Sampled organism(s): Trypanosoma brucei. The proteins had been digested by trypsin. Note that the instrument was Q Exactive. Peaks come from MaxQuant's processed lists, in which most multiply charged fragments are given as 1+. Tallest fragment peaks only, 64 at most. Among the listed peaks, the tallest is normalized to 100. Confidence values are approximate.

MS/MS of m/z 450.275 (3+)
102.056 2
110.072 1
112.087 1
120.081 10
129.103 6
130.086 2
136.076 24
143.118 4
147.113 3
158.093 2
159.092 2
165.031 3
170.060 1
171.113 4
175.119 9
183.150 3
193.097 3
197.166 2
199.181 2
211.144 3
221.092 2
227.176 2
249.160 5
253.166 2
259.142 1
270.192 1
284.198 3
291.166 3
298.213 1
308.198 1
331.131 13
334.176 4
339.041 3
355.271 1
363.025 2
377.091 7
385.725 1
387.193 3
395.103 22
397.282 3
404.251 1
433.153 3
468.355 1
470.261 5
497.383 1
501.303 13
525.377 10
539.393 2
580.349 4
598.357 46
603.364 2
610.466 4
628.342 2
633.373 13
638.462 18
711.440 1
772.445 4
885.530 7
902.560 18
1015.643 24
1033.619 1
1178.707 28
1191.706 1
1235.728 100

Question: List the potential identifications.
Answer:
#1 LGYILRPLFTR | near certain

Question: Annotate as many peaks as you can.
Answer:
1235.728 → y10
1178.707 → y9
136.076 → immonium Y
1015.643 → y8
902.560 → y7
633.373 → y5
120.081 → immonium F
175.119 → y1
885.530 → y7-NH3
143.118 → a2
334.176 → b3
772.445 → y6-NH3
171.113 → b2
183.150 → internal-PL-CO
193.097 → internal-GY-CO
211.144 → internal-PL
199.181 → internal-IL-CO
221.092 → internal-GY
158.093 → y1-NH3
227.176 → internal-IL
112.087 → immonium R-NH3
270.192 → internal-LR
259.142 → y2-NH3

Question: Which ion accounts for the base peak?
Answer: That's y10 at m/z 1235.728, in other words the last 10 residues (GYILRPLFTR), charge 1+.

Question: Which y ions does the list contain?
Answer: y1, y5, y7, y8, y9 and y10.

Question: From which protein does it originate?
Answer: Short-chain dehydrogenase, putative (Tb11.01.1780, Q383S7), residues 287 to 297.

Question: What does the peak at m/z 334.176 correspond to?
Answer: The ion b3 accounts for m/z 334.176: the first 3 residues (LGY), charge 1+.